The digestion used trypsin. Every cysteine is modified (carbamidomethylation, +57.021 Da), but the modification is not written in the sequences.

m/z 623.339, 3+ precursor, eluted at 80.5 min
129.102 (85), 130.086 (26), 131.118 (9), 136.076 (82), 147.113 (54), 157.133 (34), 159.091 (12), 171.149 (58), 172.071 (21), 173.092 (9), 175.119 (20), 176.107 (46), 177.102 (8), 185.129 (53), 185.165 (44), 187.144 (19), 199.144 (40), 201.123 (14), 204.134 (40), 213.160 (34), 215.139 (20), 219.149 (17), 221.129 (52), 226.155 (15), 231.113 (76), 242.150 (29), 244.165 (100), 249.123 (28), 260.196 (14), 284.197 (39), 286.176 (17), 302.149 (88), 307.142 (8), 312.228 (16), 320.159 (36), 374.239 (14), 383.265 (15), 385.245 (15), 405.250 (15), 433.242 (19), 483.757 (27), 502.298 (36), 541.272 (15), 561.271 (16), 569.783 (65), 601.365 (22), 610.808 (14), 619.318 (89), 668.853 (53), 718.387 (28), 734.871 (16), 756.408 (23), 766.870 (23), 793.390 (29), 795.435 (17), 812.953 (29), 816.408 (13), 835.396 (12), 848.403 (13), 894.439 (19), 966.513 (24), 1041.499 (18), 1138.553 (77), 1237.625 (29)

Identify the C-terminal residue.
Lysine, written K.

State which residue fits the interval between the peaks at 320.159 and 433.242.
The two peaks differ by 113.083; this matches leucine or isoleucine (L/I), residue mass 113.084.

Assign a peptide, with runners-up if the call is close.
FTALVVVGDGNGHVGAGLGK (confidence 0.99)

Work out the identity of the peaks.
y(1) (147.113), y(2) (204.134), y(4) (374.239), y(6) (502.298), y(7) (601.365), y(11) (966.513), y(11)++ (483.757), y(12)++ (541.272), y(13) (1138.553), y(13)++ (569.783), y(14) (1237.625), y(14)++ (619.318), y(15)++ (668.853), y(16)++ (718.387), b(2) (249.123), b(3) (320.159), b(4) (433.242), y(1)-H2O (129.102), y(1)-NH3 (130.086), y(13)-NH3++ (561.271), y(14)-NH3++ (610.808), b(2)-H2O (231.113), b(3)-H2O (302.149), a(2) (221.129), a(4) (405.250), int(AL-CO) (157.133), int(VV-CO) (171.149), int(GN) (172.071), int(TA) (173.092), int(AL) (185.129), int(LV-CO) (185.165), int(VV) (199.144), int(LV) (213.160), int(AGL) (242.150), int(ALV) (284.197), int(TAL) (286.176), int(LVV) (312.228), int(ALVV) (383.265), int(TALV) (385.245)

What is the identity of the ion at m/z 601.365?
The identity of the m/z 601.365 peak is y(7): the last 7 residues (VGAGLGK), charge 1+.

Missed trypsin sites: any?
Missed sites: 0.

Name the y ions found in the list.
y1, y2, y4, y6, y7, y11, y12, y13, y14, y15 and y16.